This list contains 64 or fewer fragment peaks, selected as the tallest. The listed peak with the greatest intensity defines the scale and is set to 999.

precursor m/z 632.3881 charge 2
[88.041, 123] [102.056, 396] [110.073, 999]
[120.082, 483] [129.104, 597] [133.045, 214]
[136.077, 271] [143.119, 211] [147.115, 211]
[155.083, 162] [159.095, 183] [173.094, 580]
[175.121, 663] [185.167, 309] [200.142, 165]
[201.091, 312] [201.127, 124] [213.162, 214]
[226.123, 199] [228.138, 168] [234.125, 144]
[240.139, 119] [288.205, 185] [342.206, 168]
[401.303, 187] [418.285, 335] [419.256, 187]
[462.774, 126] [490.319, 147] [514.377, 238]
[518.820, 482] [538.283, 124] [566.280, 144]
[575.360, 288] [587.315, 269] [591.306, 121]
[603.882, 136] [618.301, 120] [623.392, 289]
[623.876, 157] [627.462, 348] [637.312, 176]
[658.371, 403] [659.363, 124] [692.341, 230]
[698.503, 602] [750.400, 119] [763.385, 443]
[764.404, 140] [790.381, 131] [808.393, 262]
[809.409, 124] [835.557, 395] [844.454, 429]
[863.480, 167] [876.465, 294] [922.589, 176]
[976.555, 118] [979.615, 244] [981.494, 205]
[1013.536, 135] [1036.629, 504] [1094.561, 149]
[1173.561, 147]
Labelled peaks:
immonium H 110.073
y1 175.121
a3 200.142
b3 228.138
y2 288.205
y7^2 418.285
y9^2 490.319
y4 514.377
y10^2 518.820
a7 538.283
b7 566.280
y11^2 575.360
y12^2 603.882
precursor-H2O^2 623.392
precursor-NH3^2 623.876
y5 627.462
b8 637.312
y6 698.503
b9 750.400
y7 835.557
b10 863.480
y8 922.589
b11 976.555
y9 979.615
y10 1036.629
Sequence: GGLGGSHALLLLR
Match probability: 99%
Error: +12.4 ppm
Bonds covered: 12 of 12
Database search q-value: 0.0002
Species: Homo sapiens

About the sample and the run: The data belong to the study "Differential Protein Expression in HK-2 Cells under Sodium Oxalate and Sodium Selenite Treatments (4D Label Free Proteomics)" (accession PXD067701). The sample is from Homo sapiens. Experimental condition: strain: HK-2; material: cells. Proteolytic enzyme: trypsin. For these measurements the instrument was Q Exactive and fragmentation was done by HCD.